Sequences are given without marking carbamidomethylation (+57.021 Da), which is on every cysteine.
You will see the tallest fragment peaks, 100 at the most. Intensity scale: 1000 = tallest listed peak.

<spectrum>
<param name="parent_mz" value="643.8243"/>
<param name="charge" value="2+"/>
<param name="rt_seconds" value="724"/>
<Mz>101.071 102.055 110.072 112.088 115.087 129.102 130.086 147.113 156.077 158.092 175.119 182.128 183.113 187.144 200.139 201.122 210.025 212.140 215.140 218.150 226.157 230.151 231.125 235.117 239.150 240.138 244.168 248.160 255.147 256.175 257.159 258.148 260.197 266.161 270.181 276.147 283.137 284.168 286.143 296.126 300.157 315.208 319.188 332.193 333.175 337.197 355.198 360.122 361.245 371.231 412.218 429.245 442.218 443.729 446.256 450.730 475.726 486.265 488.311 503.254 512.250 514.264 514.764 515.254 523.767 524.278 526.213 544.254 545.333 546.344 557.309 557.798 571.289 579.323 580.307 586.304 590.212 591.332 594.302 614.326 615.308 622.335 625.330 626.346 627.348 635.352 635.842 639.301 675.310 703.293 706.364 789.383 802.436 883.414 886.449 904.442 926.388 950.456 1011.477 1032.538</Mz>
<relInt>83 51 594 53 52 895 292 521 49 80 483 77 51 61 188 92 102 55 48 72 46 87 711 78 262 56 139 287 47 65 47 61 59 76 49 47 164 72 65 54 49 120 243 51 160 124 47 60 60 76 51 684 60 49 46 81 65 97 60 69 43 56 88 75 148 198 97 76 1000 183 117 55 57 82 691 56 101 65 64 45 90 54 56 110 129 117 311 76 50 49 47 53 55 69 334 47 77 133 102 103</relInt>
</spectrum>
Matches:
- AKHPM[Oxidation]DTEITK (prob. 99%)
Mods: oxidation on M5; Elemental formula: C54H91N15O19S; Error: +0.3 ppm; Intensity explained: 32%; Cleavages seen: 7 of 10; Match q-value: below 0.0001; Neutral mass: 1285.634 Da; Stretches of unproven order: A1-K2, P4-M5, T7-E8
Marked peaks: y1 (147.113), y2 (248.160), y3 (361.245), y5 (591.332), y6 (706.364), y8 (950.456), y8^2 (475.726), y9^2 (544.254), b2 (200.139), b3 (337.197), b8 (926.388), y1-H2O (129.102), y1-NH3 (130.086), y2-H2O (230.151), y8-CH4SO (886.449), y8-CH4SO^2 (443.729), b2-H2O (182.128), b2-NH3 (183.113), b3-H2O (319.188), internal PM[Oxidation]D (360.122), internal PM[Oxidation]DTE (590.212), internal PM[Oxidation]DTEI (703.293), imm(E) (102.055), imm(H) (110.072)

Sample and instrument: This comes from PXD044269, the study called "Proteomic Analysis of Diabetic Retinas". Sampled organism(s): Mus musculus. Protein cleavage by trypsin. The measurements used LTQ Orbitrap Velos as the mass spectrometer and HCD for fragmentation.